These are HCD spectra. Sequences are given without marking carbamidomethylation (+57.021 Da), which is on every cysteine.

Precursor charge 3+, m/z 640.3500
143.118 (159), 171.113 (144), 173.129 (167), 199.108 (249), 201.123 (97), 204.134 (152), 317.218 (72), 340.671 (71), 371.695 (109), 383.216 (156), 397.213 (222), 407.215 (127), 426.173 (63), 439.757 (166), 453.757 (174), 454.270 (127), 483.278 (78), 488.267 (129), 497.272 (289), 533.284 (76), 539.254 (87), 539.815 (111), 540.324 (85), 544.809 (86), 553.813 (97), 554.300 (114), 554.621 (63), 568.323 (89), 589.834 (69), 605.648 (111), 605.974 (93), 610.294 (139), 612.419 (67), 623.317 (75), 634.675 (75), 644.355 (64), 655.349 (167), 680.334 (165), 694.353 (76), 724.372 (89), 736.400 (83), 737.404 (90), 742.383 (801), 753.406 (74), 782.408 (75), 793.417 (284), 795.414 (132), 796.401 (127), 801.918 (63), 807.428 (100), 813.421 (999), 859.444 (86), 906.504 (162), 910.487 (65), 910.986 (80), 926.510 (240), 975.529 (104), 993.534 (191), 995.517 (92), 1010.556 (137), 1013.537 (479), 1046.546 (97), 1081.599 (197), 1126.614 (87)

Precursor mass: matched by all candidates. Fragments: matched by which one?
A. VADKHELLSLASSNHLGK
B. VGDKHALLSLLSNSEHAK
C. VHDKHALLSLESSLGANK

Choose A, VADKHELLSLASSNHLGK. For the b and y ions, the match counts are 24 for A, 1 for B and 1 for C.

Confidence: high, 99%
Peaks accounted for: a2 = 143.12 | b2 = 171.11 | int. LS-CO = 173.13 | b4-NH3++ = 199.11 | int. LS = 201.12 | y2 = 204.13 | y3 = 317.22 | b6++ = 340.67 | y7++ = 371.70 | b7++ = 397.21 | y8++ = 407.22 | int. SSNH = 426.17 | b8++ = 453.76 | b9-H2O++ = 488.27 | b9++ = 497.27 | b5-H2O = 533.28 | b10-H2O++ = 544.81 | b10++ = 553.81 | y5 = 568.32 | parent-NH3+++ = 634.68 | y6 = 655.35 | b6 = 680.33 | y7-H2O = 724.37 | y7 = 742.38 | y14++ = 753.41 | b7 = 793.42 | y8-H2O = 795.41 | y8-NH3 = 796.40 | b15++ = 801.92 | y8 = 813.42 | b8 = 906.50 | y17++ = 910.49 | y17++ 13C = 910.99 | y9 = 926.51 | b9-H2O = 975.53 | b9 = 993.53 | y10-H2O = 995.52 | y10 = 1013.54 | y11 = 1126.61